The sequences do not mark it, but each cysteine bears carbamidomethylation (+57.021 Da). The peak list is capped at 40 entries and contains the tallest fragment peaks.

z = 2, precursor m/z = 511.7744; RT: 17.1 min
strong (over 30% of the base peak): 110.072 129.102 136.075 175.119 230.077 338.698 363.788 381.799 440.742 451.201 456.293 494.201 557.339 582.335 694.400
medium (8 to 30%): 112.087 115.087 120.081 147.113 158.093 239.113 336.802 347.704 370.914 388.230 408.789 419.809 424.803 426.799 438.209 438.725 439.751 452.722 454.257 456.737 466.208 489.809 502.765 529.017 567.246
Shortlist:
1. N[+0.9840]GGVHTPALR - 99%
Chemical formula: C43H71N15O14; Calculated mass: 1021.5305 Da; Precursor error: +3.7 ppm; Share of listed intensity explained: 52%; Backbone bonds with an ion: 6 of 9; Observed mass: 1021.534 Da
Fragment matches: 110.07 is Imm-H, 112.09 is Imm-R-NH3, 158.09 is y1-NH3, 175.12 is y1, 230.08 is b3, 239.11 is HT internal, 338.70 is y6-H2O²⁺, 347.70 is y6²⁺, 388.23 is y7-H2O²⁺, 438.21 is a5, 454.26 is y9²⁺, 456.29 is y4, 466.21 is b5, 502.77 is parent-H2O²⁺, 557.34 is y5, 567.25 is b6, 694.40 is y6

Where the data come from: Digestion enzyme: trypsin. Tandem mass spectra were obtained on Q Exactive by means of HCD fragmentation.